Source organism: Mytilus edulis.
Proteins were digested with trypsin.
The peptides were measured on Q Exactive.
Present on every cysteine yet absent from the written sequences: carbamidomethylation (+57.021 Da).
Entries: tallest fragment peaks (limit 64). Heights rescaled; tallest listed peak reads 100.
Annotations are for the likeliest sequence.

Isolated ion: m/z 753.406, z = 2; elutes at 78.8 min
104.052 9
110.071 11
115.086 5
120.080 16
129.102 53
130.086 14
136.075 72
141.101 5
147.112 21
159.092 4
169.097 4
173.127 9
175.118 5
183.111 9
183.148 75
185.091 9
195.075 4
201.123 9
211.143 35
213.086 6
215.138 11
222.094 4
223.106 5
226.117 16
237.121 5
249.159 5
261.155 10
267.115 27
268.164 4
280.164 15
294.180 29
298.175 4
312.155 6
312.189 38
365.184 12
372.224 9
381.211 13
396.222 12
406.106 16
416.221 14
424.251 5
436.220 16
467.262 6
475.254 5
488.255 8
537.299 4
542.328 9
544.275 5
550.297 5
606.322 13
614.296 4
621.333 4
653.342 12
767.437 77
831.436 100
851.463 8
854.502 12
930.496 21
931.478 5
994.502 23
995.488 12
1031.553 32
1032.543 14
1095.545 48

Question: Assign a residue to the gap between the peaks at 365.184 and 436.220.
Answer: Gap: 71.036 | Match: alanine (A) | Residue mass: 71.037

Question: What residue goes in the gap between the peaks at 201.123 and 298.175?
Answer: The peaks are 97.052 apart, matching proline (P) with residue mass 97.053.

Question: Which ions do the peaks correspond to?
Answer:
y1 +K	147.112
y3 +M[Oxidation]A	365.184
y4 +A	436.220
y6 +GL	606.322
y8 +PQ	831.436
y8(2+)	416.221
y9 +Y	994.502
y10 +T	1095.545
y12(2+) +PI	653.342
b2 +LS	201.123
b3 +P	298.175
y1-H2O	129.102
y1-NH3	130.086
y4-CH4SO	372.224
y6-CH4SO	542.328
y8-CH4SO	767.437
y9-CH4SO	930.496
y10-CH4SO	1031.553
b2-H2O	183.111
b3-H2O	280.164
a2	173.127
PIT-H2O internal	294.180
PIT internal	312.189
PQGL internal	396.222
PQGLA internal	467.262
PITY internal	475.254
PQGLAM[Oxidation] internal	614.296
imm(M)	104.052
imm(Y)	136.075

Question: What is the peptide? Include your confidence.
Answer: LSPITYPQGLAM[Oxidation]AK
Confidence: very high, 99%

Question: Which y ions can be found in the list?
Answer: y1, y3, y4, y6, y8, y9, y10 and y12.